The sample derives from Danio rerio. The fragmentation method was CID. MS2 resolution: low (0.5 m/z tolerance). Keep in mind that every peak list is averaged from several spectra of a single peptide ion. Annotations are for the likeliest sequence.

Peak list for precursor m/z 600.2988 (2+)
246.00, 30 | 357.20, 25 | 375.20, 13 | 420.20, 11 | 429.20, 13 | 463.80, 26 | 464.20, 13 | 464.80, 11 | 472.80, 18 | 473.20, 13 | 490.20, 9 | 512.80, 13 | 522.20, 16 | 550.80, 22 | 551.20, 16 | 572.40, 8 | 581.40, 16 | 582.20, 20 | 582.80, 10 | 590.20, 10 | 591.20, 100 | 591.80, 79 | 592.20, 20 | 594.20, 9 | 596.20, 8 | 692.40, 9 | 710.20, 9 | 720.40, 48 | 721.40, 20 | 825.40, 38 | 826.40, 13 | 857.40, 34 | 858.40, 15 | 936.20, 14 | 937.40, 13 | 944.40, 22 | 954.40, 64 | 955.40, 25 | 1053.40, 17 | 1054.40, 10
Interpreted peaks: 375.20 y3 | 490.20 y4 | 720.40 y6 | 857.40 y7 | 429.20 y7^2 | 944.40 y8 | 472.80 y8^2 | 522.20 y9^2 | 550.80 y10^2 | 581.40 b6 | 710.20 b7 | 825.40 b8 | 954.40 b9 | 1053.40 b10 | 357.20 y3-H2O | 692.40 b7-H2O | 591.20 p-H2O^2 | 721.40 y6 iso1 | 826.40 b8 iso1 | 858.40 y7 iso1 | 955.40 b9 iso1 | 1054.40 b10 iso1
Likeliest peptide: VGVSHTEDEVK (prob. 0.99)
PTMs: none
Chemical formula: C50H82N14O20
Monoisotopic mass: 1198.5830 Da
Order not fixed by the main ion series: none